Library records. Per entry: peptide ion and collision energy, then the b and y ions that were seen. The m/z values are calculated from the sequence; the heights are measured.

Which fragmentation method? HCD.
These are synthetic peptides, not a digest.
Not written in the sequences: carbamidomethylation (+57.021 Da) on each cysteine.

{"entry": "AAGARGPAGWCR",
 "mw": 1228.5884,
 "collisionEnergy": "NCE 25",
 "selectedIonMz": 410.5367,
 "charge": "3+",
 "peak_list": {"544.264": [999, "y10^2"], "579.783": [325, "y11^2"], "143.081": [74, "b2"], "578.250": [37, "y4"], "515.754": [31, "y9^2"], "335.150": [17, "y2"], "649.287": [15, "y5"], "803.362": [11, "y7"], "581.315": [9, "b7"], "175.119": [9, "y1"], "291.161": [9, "b7^2"], "521.229": [8, "y3"], "480.235": [6, "y8^2"], "484.263": [6, "b6"], "709.374": [5, "b9"], "355.191": [5, "b9^2"], "746.340": [5, "y6"], "289.629": [3, "y4^2"], "200.103": [3, "b3"], "652.353": [2, "b8"], "427.241": [2, "b5"]}}

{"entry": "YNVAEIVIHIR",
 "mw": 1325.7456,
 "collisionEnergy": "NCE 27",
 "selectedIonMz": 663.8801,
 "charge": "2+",
 "peak_list": {"278.114": [999, "b2"], "950.578": [733, "y8"], "879.541": [460, "y7"], "637.414": [403, "y5"], "750.498": [392, "y6"], "377.182": [359, "b3"], "538.346": [258, "y4"], "1049.647": [235, "y9"], "425.262": [219, "y3"], "525.327": [185, "y9^2"], "582.348": [118, "y10^2"], "577.262": [114, "b5"], "448.219": [106, "b4"], "288.203": [82, "y2"], "175.119": [73, "y1"], "690.346": [71, "b6"], "475.793": [67, "y8^2"], "789.414": [45, "b7"], "1039.557": [27, "b9"], "1163.690": [22, "y10"], "440.274": [20, "y7^2"], "1152.641": [19, "b10"], "902.498": [18, "b8"], "375.753": [15, "y6^2"], "319.211": [3, "y5^2"]}}

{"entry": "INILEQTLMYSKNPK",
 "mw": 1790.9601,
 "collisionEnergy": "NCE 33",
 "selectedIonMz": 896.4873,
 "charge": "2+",
 "peak_list": {"228.134": [999, "b2"], "341.218": [535, "b3"], "147.113": [381, "y1"], "1338.672": [276, "y11"], "244.166": [253, "y2"], "1081.571": [225, "y9"], "867.439": [112, "y7"], "573.336": [106, "y5"], "736.399": [103, "y6"], "1209.630": [97, "y10"], "358.208": [83, "y3"], "726.382": [79, "y12^2"], "454.302": [67, "b4"]}}

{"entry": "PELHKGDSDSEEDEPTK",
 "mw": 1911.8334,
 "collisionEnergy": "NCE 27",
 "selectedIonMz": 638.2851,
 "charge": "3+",
 "peak_list": {"843.876": [999, "y15^2"], "227.103": [671, "b2"], "490.228": [623, "b9^2"], "787.334": [568, "y14^2"], "908.398": [556, "y16^2"], "720.300": [543, "b13^2"], "345.213": [438, "y3"], "934.400": [434, "y8"], "784.821": [391, "b14^2"], "718.325": [374, "y6"], "598.265": [327, "b11^2"], "533.744": [317, "b10^2"], "474.256": [299, "y4"], "589.283": [278, "y5"], "847.368": [252, "y7"], "389.198": [243, "b7^2"], "662.786": [227, "b12^2"], "718.805": [202, "y13^2"], "303.174": [175, "b5^2"], "1136.459": [154, "y10"], "340.187": [136, "b3"], "1308.507": [126, "y12"], "883.871": [109, "b16^2"], "477.246": [105, "b4"], "432.714": [92, "b8^2"], "979.448": [91, "b9"], "147.113": [87, "y1"], "1049.427": [75, "y9"], "248.160": [52, "y2"], "424.188": [41, "y7^2"]}}

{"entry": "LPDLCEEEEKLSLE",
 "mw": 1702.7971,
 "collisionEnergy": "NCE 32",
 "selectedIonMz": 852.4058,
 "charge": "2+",
 "peak_list": {"326.171": [999, "b3"], "795.864": [613, "y13^2"], "1115.456": [376, "b9"], "261.145": [365, "y2"], "722.337": [313, "b12^2"], "211.144": [270, "b2"], "1265.557": [264, "y10"], "589.356": [263, "y5"], "148.060": [250, "y1"], "1243.551": [234, "b10"], "439.255": [227, "b4"], "986.414": [222, "b8"], "622.279": [207, "b10^2"], "976.483": [182, "y8"], "678.821": [178, "b11^2"], "857.371": [173, "b7"], "1105.526": [166, "y9"], "718.398": [154, "y6"], "599.286": [148, "b5"], "728.328": [148, "b6"], "847.441": [143, "y7"], "1493.668": [133, "y12"], "348.177": [108, "y3"], "1356.635": [103, "b11"], "1378.641": [96, "y11"], "778.879": [83, "b13^2"], "1443.667": [73, "b12"], "461.261": [62, "y4"]}}

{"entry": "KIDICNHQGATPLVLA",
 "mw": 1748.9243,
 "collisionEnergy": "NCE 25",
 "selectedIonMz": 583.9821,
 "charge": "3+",
 "peak_list": {"774.404": [999, "b14^2"], "724.869": [667, "b13^2"], "203.139": [254, "y2"], "619.801": [129, "b11^2"], "830.946": [27, "b15^2"], "1238.595": [13, "b11"], "668.327": [13, "b12^2"], "302.207": [11, "y3"], "569.277": [7, "b10^2"], "1137.547": [4, "b10"], "881.430": [4, "b7"], "357.213": [4, "b3"]}}

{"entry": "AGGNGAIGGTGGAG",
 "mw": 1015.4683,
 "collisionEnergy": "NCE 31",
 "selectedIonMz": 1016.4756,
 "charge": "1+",
 "peak_list": {"476.210": [999, "y7"], "589.294": [935, "y8"], "428.189": [712, "b6"], "541.273": [350, "b7"], "357.152": [344, "b5"]}}

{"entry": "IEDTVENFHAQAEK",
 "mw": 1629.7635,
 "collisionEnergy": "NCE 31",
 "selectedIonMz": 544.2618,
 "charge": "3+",
 "peak_list": {"694.826": [999, "y12^2"], "243.134": [940, "b2"], "1073.501": [620, "y9"], "546.288": [617, "y5"], "683.347": [597, "y6"], "537.254": [558, "y9^2"], "586.788": [557, "y10^2"], "759.347": [495, "y13^2"], "637.312": [462, "y11^2"], "944.458": [438, "y8"], "147.113": [381, "y1"], "347.193": [353, "y3"], "830.416": [307, "y7"], "475.251": [240, "y4"], "472.733": [208, "y8^2"], "276.155": [193, "y2"], "1172.569": [147, "y10"], "358.161": [143, "b3"], "342.177": [72, "y6^2"], "415.711": [64, "y7^2"], "459.209": [41, "b4"], "642.796": [29, "b11^2"], "1273.617": [28, "y11"], "1085.490": [22, "b9"], "578.767": [21, "b10^2"], "678.315": [15, "b12^2"], "687.320": [13, "b6"], "543.249": [12, "b9^2"], "558.277": [9, "b5"], "1388.644": [3, "y12"]}}

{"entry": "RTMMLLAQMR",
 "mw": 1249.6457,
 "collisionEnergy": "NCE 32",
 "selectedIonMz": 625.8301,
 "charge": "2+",
 "peak_list": {"175.119": [999, "y1"], "1094.552": [539, "y9"], "817.442": [378, "b7"], "746.405": [355, "b6"], "1076.541": [345, "b9"], "945.501": [339, "b8"], "993.504": [236, "y8"], "633.321": [217, "b5"], "862.464": [202, "y7"], "618.339": [179, "y5"], "731.423": [148, "y6"], "505.255": [99, "y4"], "373.706": [73, "b6^2"], "520.237": [70, "b4"], "258.156": [69, "b2"]}}

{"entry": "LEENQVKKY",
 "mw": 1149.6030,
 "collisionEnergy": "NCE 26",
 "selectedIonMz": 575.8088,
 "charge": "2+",
 "peak_list": {"243.134": [999, "b2"], "454.745": [855, "y7^2"], "908.484": [816, "y7"], "485.272": [780, "b8^2"], "310.176": [754, "y2"], "519.267": [685, "y8^2"], "438.271": [361, "y3"], "713.346": [332, "b6"], "779.441": [316, "y6"], "614.278": [211, "b5"], "182.081": [188, "y1"], "372.177": [185, "b3"], "1037.526": [175, "y8"], "537.340": [170, "y4"], "841.441": [162, "b7"], "969.536": [136, "b8"], "665.398": [85, "y5"], "486.219": [77, "b4"], "390.224": [32, "y6^2"]}}

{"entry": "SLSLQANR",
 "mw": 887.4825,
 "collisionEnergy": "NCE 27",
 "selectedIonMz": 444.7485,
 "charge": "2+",
 "peak_list": {"688.374": [999, "y6"], "488.258": [347, "y4"], "201.123": [341, "b2"], "601.342": [183, "y5"], "360.199": [166, "y3"], "288.155": [91, "b3"], "289.162": [36, "y2"], "175.119": [26, "y1"], "344.690": [22, "y6^2"], "244.632": [21, "y4^2"], "301.174": [20, "y5^2"], "401.233": [16, "y7^2"], "401.239": [16, "b4"], "801.458": [4, "y7"], "529.298": [1, "b5"]}}

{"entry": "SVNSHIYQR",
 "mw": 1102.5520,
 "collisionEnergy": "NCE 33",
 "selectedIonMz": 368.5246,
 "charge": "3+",
 "peak_list": {"466.241": [999, "y3"], "579.325": [993, "y4"], "175.119": [850, "y1"], "358.696": [549, "y5^2"], "716.384": [236, "y5"], "402.212": [214, "y6^2"], "459.233": [149, "y7^2"], "303.178": [134, "y2"], "187.108": [103, "b2"], "803.416": [86, "y6"], "508.767": [24, "y8^2"], "917.459": [22, "y7"], "465.227": [13, "b8^2"], "301.151": [11, "b3"]}}

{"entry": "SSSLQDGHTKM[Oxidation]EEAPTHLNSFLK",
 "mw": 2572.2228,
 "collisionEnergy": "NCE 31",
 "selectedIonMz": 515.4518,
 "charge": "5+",
 "peak_list": {"733.688": [999, "y19^3"], "175.071": [771, "b2"], "147.113": [732, "y1"], "528.795": [580, "y9^2"], "691.002": [578, "y18^3"], "564.314": [506, "y10^2"], "608.340": [344, "y5"], "652.660": [322, "y17^3"], "771.383": [303, "y20^3"], "587.966": [219, "y15^3"], "429.745": [217, "y7^2"], "1056.584": [215, "y9"], "721.424": [198, "y6"], "766.874": [161, "y13^2"], "628.835": [140, "y11^2"], "260.197": [136, "y2"], "858.483": [126, "y7"], "503.246": [123, "b5"]}}